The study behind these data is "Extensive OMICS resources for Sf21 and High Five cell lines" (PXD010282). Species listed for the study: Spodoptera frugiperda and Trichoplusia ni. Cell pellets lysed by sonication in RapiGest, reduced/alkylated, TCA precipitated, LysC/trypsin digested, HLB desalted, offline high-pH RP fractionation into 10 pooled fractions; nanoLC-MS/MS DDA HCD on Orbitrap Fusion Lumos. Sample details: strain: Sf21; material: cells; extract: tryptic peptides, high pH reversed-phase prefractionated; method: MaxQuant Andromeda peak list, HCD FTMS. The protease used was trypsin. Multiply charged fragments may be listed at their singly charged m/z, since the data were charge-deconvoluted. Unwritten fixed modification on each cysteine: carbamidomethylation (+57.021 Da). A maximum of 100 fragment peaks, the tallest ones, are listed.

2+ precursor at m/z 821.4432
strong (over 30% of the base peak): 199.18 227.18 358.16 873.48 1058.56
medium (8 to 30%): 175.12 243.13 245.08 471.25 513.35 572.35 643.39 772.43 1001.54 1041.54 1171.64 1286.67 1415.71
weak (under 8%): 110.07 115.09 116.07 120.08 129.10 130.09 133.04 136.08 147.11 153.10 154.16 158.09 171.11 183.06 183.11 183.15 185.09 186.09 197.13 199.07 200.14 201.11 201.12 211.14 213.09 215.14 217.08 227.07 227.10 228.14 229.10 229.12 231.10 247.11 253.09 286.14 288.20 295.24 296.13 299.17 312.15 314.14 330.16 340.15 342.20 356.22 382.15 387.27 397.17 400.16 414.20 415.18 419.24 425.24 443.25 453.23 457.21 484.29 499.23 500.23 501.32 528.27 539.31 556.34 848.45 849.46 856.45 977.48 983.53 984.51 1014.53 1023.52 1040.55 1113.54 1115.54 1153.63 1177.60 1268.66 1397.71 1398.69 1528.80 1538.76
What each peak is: [(175.12, "y1"), (288.20, "y2"), (387.27, "y3"), (501.32, "y4"), (572.35, "y5"), (643.39, "y6"), (772.43, "y7"), (873.48, "y8"), (1001.54, "y9"), (1058.56, "y10"), (1171.64, "y11"), (1286.67, "y12"), (1415.71, "y13"), (1528.80, "y14"), (227.18, "b2"), (356.22, "b3"), (471.25, "b4"), (158.09, "y1-NH3"), (856.45, "y8-NH3"), (983.53, "y9-H2O"), (984.51, "y9-NH3"), (1040.55, "y10-H2O"), (1041.54, "y10-NH3"), (1153.63, "y11-H2O"), (1268.66, "y12-H2O"), (1397.71, "y13-H2O"), (1398.69, "y13-NH3"), (453.23, "b4-H2O"), (199.18, "a2"), (443.25, "a4"), (171.11, "int(IG)"), (186.09, "int(GQ)"), (201.12, "int(DI-CO)"), (215.14, "int(LE-CO)"), (217.08, "int(ED-CO)"), (227.07, "int(ED-H2O)"), (229.12, "int(DI)"), (243.13, "int(LE)"), (245.08, "int(ED)"), (299.17, "int(IGQ)"), (340.15, "int(LED-H2O)"), (358.16, "int(LED)"), (415.18, "int(EDIG)")]
Leading candidate: ILEDIGQTEAANVIR - 0.99
Mods: none
Calculated mass: 1640.8733 Da
Mass error: -0.9 ppm
Intensity explained: 79%
Precursor neutral mass: 1640.872 Da
Stretches of unproven order: none